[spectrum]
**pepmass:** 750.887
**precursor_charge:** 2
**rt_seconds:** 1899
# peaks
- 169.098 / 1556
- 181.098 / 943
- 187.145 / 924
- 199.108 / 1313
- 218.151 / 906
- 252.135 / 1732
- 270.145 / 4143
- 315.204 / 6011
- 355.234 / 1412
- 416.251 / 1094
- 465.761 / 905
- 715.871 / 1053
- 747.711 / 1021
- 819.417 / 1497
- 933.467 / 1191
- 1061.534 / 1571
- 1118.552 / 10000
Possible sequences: {"APTLGGANGGSTTTPAK": "very high, 99%"}
Calculated mass: 1499.7580 Da; Bonds covered: 9 of 16; Observed mass: 1499.759 Da; Order not shown by the fragments: A1-P2, G6-A7, G9-T13, A16-K17
Marked peaks: 169.098 (b(2)) | 181.098 (internal PT-H2O) | 199.108 (internal PT) | 218.151 (y(2)) | 252.135 (b(3)-H2O) | 270.145 (b(3)) | 315.204 (y(3)) | 416.251 (y(4)) | 819.417 (y(9)) | 933.467 (y(10)) | 1061.534 (y(12)) | 1118.552 (y(13))

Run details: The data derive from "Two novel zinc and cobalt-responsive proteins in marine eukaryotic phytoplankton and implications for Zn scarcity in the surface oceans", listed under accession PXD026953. The study asks how marine diatoms respond at the proteome level to scarce zinc and cobalt, and identifies two Zn/Co responsive proteins (ZCRP-A and ZCRP-B). In this dataset, Thalassiosira pseudonana cultures grown with added zinc (no cobalt) or with a range of added cobalt (no zinc) were analysed by label-free global proteomics. Recorded for this sample: organism: Thalassiosira pseudonana; strain: CCMP1335; material: whole cells; treatment: cobalt added (no zinc); time: log phase; medium: EDTA-buffered trace metal seawater medium. Peptides were produced with trypsin as the protease. Spectra were acquired on Q Exactive.